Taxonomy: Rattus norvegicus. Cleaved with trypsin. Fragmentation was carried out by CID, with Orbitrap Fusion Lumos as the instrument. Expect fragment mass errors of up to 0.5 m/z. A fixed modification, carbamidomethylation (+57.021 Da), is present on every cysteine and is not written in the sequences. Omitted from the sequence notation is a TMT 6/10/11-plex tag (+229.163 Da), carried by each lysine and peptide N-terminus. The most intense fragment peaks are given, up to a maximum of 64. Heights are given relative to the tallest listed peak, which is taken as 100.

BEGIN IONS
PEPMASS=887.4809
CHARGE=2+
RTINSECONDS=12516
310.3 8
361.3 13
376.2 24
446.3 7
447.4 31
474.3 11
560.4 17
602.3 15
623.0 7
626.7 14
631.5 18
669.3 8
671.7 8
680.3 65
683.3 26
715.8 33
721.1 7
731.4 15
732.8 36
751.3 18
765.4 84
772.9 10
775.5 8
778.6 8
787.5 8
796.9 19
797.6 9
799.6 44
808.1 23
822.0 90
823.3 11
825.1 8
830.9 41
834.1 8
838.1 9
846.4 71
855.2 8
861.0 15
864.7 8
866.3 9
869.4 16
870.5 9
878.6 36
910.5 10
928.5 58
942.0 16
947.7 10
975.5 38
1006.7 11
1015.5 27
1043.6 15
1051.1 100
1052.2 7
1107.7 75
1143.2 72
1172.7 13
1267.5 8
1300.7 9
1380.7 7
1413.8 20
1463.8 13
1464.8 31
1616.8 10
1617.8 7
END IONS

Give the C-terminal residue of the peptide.
Leucine or isoleucine, written L/I.

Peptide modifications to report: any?
No, nothing to report.

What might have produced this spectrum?
1. MLQEDELRDAVLL (firm)

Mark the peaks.
m/z 361.3: b1
m/z 446.3: a2
m/z 474.3: b2
m/z 602.3: b3
m/z 623.0: b8^2
m/z 669.3: y6-NH3
m/z 680.3: b9^2
m/z 715.8: b10^2
m/z 731.4: b4
m/z 765.4: b11^2
m/z 799.6: y7
m/z 822.0: b12^2
m/z 846.4: b5
m/z 878.6: parent-H2O^2
m/z 910.5: y8-H2O
m/z 928.5: y8
m/z 975.5: b6
m/z 1043.6: y9
m/z 1172.7: y10
m/z 1300.7: y11
m/z 1413.8: y12

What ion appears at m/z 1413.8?
The peak at m/z 1413.8 belongs to y12, i.e. the last 12 residues (LQEDELRDAVLL), charge 1+.

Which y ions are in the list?
y7, y8, y9, y10, y11 and y12.